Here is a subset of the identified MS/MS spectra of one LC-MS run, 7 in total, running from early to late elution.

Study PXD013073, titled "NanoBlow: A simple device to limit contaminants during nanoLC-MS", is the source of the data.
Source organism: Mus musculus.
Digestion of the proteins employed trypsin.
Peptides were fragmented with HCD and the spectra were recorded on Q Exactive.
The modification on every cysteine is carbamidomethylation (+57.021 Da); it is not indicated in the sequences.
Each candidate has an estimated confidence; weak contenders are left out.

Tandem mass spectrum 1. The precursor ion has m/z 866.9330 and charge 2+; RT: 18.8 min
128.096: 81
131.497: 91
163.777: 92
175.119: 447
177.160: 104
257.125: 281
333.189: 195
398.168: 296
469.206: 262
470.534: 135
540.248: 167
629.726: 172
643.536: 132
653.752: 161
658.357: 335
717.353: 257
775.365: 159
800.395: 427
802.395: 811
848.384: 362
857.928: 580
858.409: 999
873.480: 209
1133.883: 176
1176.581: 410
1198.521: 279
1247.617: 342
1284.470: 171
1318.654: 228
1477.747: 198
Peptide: QQSAAASTDSKPIDASR 99%
PTMs: none | Error: +7.3 ppm | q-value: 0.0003 | From protein: Aminoacyl tRNA synthase complex-interacting multifunctional protein 1 (Aimp1, P31230)
Peak annotations: {"y1": 175.119, "b2": 257.125, "y3": 333.189, "b4-17": 398.168, "b5-17": 469.206, "b6-17": 540.248, "y6": 658.357, "parent-18^2+": 857.928, "parent-17^2+": 858.409, "y8": 873.480, "y11": 1176.581, "y12": 1247.617, "y13": 1318.654}

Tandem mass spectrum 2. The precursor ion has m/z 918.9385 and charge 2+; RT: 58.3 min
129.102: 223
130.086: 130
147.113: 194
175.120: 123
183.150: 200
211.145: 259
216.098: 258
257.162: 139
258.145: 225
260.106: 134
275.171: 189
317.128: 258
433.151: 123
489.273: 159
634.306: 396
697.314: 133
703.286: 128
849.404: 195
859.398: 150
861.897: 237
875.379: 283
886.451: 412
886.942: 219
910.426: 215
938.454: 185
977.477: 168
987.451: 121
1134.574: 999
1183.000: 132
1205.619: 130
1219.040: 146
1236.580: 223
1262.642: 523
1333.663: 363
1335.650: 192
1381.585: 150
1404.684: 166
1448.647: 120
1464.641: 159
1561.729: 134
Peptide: SGQCAAGAPVLQFTNCR 99%
PTMs: only the fixed ones | Error: +11.8 ppm | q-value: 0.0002 | From protein: N-acetylglucosamine-6-phosphate deacetylase (Amdhd2, Q8JZV7)
Peak annotations: {"y1": 175.120, "b4": 433.151, "y5": 697.314, "b8": 703.286, "parent-17^2+": 910.426, "y7": 938.454, "y9": 1134.574, "y10": 1205.619, "y11": 1262.642, "y12": 1333.663, "y13": 1404.684}

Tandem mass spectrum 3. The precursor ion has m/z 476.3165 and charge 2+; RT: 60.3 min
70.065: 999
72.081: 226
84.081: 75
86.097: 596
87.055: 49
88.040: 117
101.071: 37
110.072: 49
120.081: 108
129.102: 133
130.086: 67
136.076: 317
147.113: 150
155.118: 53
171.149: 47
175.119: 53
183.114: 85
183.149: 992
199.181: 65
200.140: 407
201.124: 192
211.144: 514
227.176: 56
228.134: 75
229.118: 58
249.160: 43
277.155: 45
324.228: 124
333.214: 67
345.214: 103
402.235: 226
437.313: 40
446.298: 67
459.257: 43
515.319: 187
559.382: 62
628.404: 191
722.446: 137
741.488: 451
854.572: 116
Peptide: PIIILGPTK 90%
PTMs: none | Error: +2.1 ppm
Peak annotations: {"Imm-P": 70.065, "Imm-K-17": 84.081, "Imm-L/I": 86.097, "y1-18": 129.102, "y1-17": 130.086, "y1": 147.113, "a2": 183.149, "internal II-28": 199.181, "b2": 211.144, "internal II": 227.176, "y5-18^2+": 249.160, "b3": 324.228, "y3": 345.214, "y4": 402.235, "b4": 437.313, "y5": 515.319, "y6": 628.404, "y7": 741.488, "y8": 854.572}

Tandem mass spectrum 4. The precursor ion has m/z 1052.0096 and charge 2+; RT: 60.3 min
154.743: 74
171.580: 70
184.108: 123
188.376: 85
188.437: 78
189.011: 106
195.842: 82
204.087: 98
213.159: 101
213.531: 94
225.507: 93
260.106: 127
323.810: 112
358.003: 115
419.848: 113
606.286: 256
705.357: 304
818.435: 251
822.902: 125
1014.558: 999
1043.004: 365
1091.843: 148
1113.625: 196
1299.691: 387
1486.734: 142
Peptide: QMAGTEGEGEVPVLVTSENR 90%
PTMs: none | Error: +4.6 ppm | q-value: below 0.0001 | From protein: Ankyrin-2 (Ank2, Q8C8R3)
Peak annotations: {"internal VL": 213.159, "b2": 260.106, "y5": 606.286, "y6": 705.357, "y7": 818.435, "y9": 1014.558, "parent-18^2+": 1043.004, "y10": 1113.625, "y12": 1299.691}

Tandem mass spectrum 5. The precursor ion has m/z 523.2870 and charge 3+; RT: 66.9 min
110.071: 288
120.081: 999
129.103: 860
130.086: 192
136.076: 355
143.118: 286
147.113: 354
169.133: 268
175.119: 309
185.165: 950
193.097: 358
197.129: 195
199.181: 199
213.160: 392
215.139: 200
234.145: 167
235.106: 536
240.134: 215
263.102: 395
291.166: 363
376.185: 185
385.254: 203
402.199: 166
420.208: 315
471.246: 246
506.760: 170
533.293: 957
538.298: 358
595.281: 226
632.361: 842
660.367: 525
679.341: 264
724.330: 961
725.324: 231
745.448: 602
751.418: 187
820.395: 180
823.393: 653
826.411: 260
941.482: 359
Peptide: THDGLAEVLVLEGSK 99%
PTMs: none | Error: +8.8 ppm | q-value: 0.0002 | From protein: APC membrane recruitment protein 2 (Amer2, Q8CCJ4)
Peak annotations: {"Imm-H": 110.071, "y1-18": 129.103, "y1-17": 130.086, "y1": 147.113, "y2": 234.145, "y3": 291.166, "y4-18": 402.199, "y4": 420.208, "y5": 533.293, "b6": 595.281, "y6": 632.361, "b7": 724.330, "y7": 745.448, "b8": 823.393}

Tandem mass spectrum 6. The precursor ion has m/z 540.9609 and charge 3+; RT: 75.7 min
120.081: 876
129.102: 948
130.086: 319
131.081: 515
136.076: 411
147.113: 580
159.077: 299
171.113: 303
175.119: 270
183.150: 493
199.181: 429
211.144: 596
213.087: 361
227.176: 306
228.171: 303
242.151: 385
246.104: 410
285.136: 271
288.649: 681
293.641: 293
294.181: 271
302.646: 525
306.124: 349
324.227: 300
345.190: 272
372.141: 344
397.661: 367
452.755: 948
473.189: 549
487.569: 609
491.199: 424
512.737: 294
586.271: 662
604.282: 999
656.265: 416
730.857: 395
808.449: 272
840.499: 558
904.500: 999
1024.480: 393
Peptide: HDHTLIPTIM(+15.99)WLK 90%
PTMs: oxidation on M10 | Error: +7.1 ppm | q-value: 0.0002 | From protein: Neuronal cell adhesion molecule (Nrcam, Q810U4)
Peak annotations: {"y1-18": 129.102, "y1-17": 130.086, "y1": 147.113, "internal IP-28": 183.150, "internal LI-28": 199.181, "internal IP": 211.144, "internal LI": 227.176, "b4^2+": 246.104, "y4-17^2+": 288.649, "b5-18^2+": 293.641, "b5^2+": 302.646, "internal LIP": 324.227, "y5-17^2+": 345.190, "b3-18": 372.141, "y7^2+": 452.755, "b4-18": 473.189, "b4": 491.199, "b5-18": 586.271, "b5": 604.282, "y7-64": 840.499, "y7": 904.500}

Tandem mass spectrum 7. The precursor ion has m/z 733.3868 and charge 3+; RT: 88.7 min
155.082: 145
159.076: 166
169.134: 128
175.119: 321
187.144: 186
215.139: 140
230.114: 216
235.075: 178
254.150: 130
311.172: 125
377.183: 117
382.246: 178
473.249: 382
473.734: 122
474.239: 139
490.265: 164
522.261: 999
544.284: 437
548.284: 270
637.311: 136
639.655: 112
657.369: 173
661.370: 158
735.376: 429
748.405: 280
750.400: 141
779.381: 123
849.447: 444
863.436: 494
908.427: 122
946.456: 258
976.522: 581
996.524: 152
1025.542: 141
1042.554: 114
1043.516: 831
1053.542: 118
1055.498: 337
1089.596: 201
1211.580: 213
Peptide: TLSLSGNQLGALPPQLCCLR 90%
PTMs: only the fixed ones | Error: +1.7 ppm | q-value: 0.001 | From protein: Leucine-rich repeat-containing protein 57 (Lrrc57, Q9D1G5)
Peak annotations: {"y1": 175.119, "a2": 187.144, "b2": 215.139, "y7^2+": 473.734, "y7^2+ M+1": 474.239, "y8^2+": 522.261, "y7": 946.456, "b11": 1042.554, "y8": 1043.516}